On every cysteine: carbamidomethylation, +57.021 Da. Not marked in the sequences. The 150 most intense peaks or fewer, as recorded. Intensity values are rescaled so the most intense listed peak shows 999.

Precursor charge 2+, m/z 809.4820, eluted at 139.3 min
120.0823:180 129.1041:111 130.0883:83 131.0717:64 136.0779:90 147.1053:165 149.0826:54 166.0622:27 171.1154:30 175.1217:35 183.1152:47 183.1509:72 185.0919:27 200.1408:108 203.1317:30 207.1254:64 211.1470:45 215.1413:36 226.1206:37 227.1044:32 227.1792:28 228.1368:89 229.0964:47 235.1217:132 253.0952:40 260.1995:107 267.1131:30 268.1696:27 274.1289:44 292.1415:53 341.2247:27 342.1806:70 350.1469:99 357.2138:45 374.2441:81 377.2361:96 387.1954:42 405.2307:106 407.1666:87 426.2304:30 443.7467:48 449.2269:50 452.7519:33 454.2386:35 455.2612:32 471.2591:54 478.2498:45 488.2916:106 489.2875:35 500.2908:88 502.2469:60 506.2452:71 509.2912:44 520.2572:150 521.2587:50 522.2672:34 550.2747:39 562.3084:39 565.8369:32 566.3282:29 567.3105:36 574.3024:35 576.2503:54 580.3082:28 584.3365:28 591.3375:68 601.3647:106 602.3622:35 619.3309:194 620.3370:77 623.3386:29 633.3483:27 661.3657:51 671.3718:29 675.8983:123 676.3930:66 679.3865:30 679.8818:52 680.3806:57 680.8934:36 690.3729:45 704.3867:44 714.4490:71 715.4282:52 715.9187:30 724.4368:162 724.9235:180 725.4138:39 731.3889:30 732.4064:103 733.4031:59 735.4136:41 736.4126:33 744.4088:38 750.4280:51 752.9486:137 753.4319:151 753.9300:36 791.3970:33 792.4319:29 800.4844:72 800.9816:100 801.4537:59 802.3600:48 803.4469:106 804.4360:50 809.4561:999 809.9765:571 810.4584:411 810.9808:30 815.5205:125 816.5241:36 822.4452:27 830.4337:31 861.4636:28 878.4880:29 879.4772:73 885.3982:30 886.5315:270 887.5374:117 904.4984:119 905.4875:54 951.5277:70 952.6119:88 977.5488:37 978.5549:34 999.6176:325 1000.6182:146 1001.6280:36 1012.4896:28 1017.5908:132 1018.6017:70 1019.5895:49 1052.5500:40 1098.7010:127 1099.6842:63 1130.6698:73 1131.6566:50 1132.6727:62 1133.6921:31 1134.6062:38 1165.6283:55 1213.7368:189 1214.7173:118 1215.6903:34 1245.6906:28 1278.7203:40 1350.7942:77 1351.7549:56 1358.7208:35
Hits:
1) IGPHDVLATLLNNLK (99%)
Modifications: none
Precursor error: +15.1 ppm
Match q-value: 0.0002
Source protein: Splicing factor 3B subunit 1 (SF3B1, O75533)
Residues: 1088-1102
Termini: one end was not made by the enzyme
Residues the ladder does not order: L14-K15
Peak assignments: [(260.1995, "y_2"), (374.2441, "y_3"), (488.2916, "y_4"), (601.3647, "y_5"), (714.4490, "y_6"), (815.5205, "y_7"), (886.5315, "y_8"), (999.6176, "y_9"), (1098.7010, "y_10"), (1213.7368, "y_11"), (1350.7942, "y_12"), (675.8983, "y_12^2+"), (724.4368, "y_13^2+"), (752.9486, "y_14^2+"), (171.1154, "b_2"), (268.1696, "b_3"), (405.2307, "b_4"), (520.2572, "b_5"), (619.3309, "b_6"), (732.4064, "b_7"), (803.4469, "b_8"), (904.4984, "b_9"), (452.7519, "b_9^2+"), (1017.5908, "b_10"), (509.2912, "b_10^2+"), (1130.6698, "b_11"), (565.8369, "b_11^2+"), (1358.7208, "b_13"), (679.8818, "b_13^2+"), (129.1041, "y_1-H2O"), (130.0883, "y_1-NH3"), (357.2138, "y_3-NH3"), (471.2591, "y_4-NH3"), (584.3365, "y_5-NH3"), (715.4282, "y_13-H2O^2+"), (715.9187, "y_13-NH3^2+"), (744.4088, "y_14-NH3^2+"), (502.2469, "b_5-H2O"), (443.7467, "b_9-H2O^2+"), (500.2908, "b_10-H2O^2+"), (671.3718, "b_13-NH3^2+"), (377.2361, "a_4"), (800.4844, "precursor-H2O^2+"), (292.1415, "GPH internal"), (341.2247, "LLN internal"), (342.1806, "LNN internal"), (350.1469, "PHD internal"), (562.3084, "PHDVL internal"), (521.2587, "b_5 iso1"), (602.3622, "y_5 iso1"), (620.3370, "b_6 iso1"), (680.3806, "b_13^2+ iso1"), (733.4031, "b_7 iso1"), (800.9816, "precursor-H2O^2+ iso1"), (816.5241, "y_7 iso1"), (887.5374, "y_8 iso1"), (1000.6182, "y_9 iso1"), (1001.6280, "y_9 iso2"), (1018.6017, "b_10 iso1")]

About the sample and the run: The sample was taken from Homo sapiens. The protein sample was treated with trypsin for digestion. How were the spectra acquired? On Q Exactive, using HCD.